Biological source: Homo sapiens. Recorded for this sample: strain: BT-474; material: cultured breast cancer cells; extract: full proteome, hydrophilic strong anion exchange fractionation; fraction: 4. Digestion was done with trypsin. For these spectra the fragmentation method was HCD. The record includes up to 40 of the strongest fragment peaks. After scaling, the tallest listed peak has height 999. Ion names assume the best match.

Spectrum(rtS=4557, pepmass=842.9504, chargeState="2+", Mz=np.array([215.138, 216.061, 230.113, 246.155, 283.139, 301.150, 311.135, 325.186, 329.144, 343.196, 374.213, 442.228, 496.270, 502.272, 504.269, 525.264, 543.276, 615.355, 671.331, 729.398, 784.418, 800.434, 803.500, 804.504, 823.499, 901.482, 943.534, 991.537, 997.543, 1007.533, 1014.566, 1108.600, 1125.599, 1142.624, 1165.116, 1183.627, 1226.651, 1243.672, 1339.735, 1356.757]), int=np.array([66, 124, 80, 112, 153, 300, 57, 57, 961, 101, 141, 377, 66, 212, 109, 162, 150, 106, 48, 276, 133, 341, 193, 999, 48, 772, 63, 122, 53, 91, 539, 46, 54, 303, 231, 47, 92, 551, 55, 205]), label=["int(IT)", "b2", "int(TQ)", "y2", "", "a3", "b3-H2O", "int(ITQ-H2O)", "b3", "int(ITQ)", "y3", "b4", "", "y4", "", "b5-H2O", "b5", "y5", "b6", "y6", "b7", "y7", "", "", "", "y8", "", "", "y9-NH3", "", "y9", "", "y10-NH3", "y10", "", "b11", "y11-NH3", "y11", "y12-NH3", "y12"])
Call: [+43.0058]-DGIITQLTANLQQAR - almost certain
Modifications: carbamylation on the N-terminus; Elemental formula: C70H121N23O25; Calculated monoisotopic mass: 1683.8904 Da; Backbone bonds with an ion: 12 of 14; Protein: A-kinase anchor protein 9 (AKAP9, Q99996); Species: Homo sapiens; Measured neutral mass: 1683.886 Da; Stretches of unproven order: D1-G2, A14-R15